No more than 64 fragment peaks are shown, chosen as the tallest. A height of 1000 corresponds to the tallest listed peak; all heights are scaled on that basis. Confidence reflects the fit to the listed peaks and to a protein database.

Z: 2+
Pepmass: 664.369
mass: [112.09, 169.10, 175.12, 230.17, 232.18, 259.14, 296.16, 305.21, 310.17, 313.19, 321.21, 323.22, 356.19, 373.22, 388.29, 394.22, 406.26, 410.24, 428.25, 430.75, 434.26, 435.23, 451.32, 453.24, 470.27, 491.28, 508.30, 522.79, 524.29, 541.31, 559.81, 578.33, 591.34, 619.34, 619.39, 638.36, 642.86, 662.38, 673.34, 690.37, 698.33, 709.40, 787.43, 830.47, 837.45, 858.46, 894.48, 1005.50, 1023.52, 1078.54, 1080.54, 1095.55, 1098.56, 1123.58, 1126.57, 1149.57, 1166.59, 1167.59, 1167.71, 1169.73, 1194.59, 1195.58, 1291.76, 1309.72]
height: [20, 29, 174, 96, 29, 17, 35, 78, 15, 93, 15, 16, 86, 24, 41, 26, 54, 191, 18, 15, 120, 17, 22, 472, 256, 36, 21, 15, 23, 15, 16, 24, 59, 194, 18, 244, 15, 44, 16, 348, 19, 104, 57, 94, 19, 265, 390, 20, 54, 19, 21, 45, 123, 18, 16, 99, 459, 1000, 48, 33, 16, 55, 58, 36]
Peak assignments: 175.12 [y1+ +R], 373.22 [y3+ +PT], 470.27 [y4+ +P], 541.31 [y5+ +A], 638.36 [y6+ +P], 709.40 [y7+ +A], 837.45 [y8+ +Q], 894.48 [y9+ +G], 434.26 [b1+ +[TMTpro]-E], 491.28 [b2+ +G], 619.34 [b3+ +Q], 690.37 [b4+ +A], 787.43 [b5+ +P], 858.46 [b6+ +A], 259.14 [y2-NH3+], 356.19 [y3-NH3+], 453.24 [y4-NH3+], 524.29 [y5-NH3+], 673.34 [b4-NH3+], 406.26 [a1+], 591.34 [a3+], 662.38 [a4+], 830.47 [a6+], 169.10 [AP internal], 296.16 [PPT internal], 112.09 [immonium R-NH3], 305.21 [tag ion]
Putative IDs: {"[TMTpro]-EGQAPAPPTR": "99%"}
Elemental formula: C51[13C]7H95N15[15N]2O18
Share of listed intensity explained: 54%
Backbone bonds with an ion: 8 of 9
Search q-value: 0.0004
Observed mass: 1326.723 Da
Order taken from the database: P8-T9

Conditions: The sample originates from Mus musculus. The proteins underwent trypsin digestion. Which instrument? Orbitrap Fusion Lumos.